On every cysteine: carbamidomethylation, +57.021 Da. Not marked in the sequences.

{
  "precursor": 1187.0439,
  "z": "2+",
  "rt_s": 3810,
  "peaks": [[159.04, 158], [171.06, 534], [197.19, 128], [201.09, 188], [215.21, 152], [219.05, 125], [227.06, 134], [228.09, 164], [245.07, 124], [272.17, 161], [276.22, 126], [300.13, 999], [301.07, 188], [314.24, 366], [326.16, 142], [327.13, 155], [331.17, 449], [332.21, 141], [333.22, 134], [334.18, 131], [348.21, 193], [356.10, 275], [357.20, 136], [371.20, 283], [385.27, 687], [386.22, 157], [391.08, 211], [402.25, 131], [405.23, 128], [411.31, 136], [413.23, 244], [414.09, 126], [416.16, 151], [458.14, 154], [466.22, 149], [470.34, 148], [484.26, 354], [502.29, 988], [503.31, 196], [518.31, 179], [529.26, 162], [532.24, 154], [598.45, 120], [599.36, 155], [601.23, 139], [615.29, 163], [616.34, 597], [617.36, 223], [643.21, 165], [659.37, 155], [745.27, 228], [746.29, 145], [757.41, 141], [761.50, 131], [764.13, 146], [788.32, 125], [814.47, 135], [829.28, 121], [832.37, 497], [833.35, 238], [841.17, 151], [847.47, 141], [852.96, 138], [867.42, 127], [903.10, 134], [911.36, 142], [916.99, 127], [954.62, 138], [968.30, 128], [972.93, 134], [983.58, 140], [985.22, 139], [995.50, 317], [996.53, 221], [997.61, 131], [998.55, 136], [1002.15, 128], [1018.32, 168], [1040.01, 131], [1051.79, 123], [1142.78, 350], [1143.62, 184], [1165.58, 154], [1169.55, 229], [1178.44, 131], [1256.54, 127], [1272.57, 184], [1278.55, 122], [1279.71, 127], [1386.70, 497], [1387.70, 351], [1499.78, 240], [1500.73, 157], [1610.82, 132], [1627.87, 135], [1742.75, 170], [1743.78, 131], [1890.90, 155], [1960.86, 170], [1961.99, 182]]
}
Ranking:
1. VAEIAFDQIDEFYSENPEEK (almost certain)
Modifications: none
Theoretical neutral mass: 2372.0696 Da
Intensity explained: 44%
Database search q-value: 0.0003
Organism: Trypanosoma brucei
Order not fixed by the main ion series: V1-A2, D10-F12, E19-K20
Assignments:
b3 300.13
y4 502.29
a4 385.27
y5 616.34
b2 171.06
y7 832.37
y11 1386.70
b5 484.26
y11 isotope 1387.70
y8 995.50
b4 413.23
y12 1499.78
y7 isotope 833.35
y6 745.27
y5 isotope 617.36
y8 isotope 996.53
y4 isotope 503.31
y16 isotope 1961.99
y14 1742.75
y16 1960.86
a3 272.17
y12 isotope 1500.73
b5-H2O 466.22
y13 2+ or y7-H2O 814.47
y13 1627.87
y14 isotope 1743.78
y3 405.23
y2 276.22

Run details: Taxonomy: Trypanosoma brucei. Sample conditions: strain: procyclic form 29-13; material: mitochondrial extract; extract: streptavidin pulldown of biotinylated proteins; genotype: RESC8-TurboID, RESC14 RNAi. For digestion, trypsin was used. Tandem mass spectra were obtained on Orbitrap Fusion Lumos by means of HCD fragmentation. Expect fragment mass errors of up to 0.5 m/z.